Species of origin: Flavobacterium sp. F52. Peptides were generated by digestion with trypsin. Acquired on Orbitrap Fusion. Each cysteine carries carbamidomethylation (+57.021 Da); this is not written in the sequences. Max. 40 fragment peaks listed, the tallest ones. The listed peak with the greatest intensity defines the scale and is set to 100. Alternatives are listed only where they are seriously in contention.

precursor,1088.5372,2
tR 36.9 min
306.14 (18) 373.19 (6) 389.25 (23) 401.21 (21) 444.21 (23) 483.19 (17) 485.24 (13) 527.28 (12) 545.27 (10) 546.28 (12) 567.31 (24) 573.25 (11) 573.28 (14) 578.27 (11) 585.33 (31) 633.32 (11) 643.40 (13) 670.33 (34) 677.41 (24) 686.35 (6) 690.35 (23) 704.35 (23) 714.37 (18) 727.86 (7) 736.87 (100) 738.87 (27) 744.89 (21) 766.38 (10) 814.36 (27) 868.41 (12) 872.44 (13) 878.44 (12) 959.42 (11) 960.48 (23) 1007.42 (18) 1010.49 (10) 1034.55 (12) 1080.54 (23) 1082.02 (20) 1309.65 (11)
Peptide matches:
1) GVEFLSAPPHTYYEAIPER (confidence 90%)
Modified residues: none | Molecular formula: C101H146N24O30 | Error: -1.8 ppm | Backbone bonds with an ion: 8 of 18 | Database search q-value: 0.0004
Matched peaks:
401.21  y3
585.33  y5
714.37  y6
736.87  y12++
872.44  y15++
1010.49  y17++
546.28  b5
633.32  b6
704.35  b7
567.31  y5-H2O
727.86  y12-H2O++
686.35  b7-H2O